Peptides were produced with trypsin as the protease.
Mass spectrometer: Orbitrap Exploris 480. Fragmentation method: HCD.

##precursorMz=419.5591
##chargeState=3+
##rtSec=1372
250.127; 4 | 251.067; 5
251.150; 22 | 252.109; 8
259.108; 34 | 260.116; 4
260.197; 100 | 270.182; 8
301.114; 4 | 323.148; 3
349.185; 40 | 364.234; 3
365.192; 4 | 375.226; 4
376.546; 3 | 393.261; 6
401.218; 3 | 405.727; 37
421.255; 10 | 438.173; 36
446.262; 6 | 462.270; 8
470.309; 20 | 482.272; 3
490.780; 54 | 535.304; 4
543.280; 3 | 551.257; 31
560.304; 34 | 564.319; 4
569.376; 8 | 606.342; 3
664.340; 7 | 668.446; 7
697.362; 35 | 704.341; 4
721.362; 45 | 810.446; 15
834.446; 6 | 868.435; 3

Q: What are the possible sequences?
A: EFGLLHNADLK [near certain]

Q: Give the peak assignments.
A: internal-LH 251.150, internal-HN 252.109, b2-H2O 259.108, y2 260.197, internal-NAD 301.114, internal-HNA 323.148, b6++ 349.185, internal-LLH 364.234, internal-LHN 365.192, y3 375.226, y10+++ 376.546, y7++ 405.727, internal-GLLH 421.255, internal-HNAD 438.173, y4 446.262, y8++ 462.270, y9-NH3++ 482.272, y9++ 490.780, y5-NH3 543.280, b5 560.304, y10++ 564.319, b6 697.362, y7 810.446
Probable second peptide in the scan: GLVVPVVR (2+), giving b3 270.182, y4 470.309, y5 569.376, y6 668.446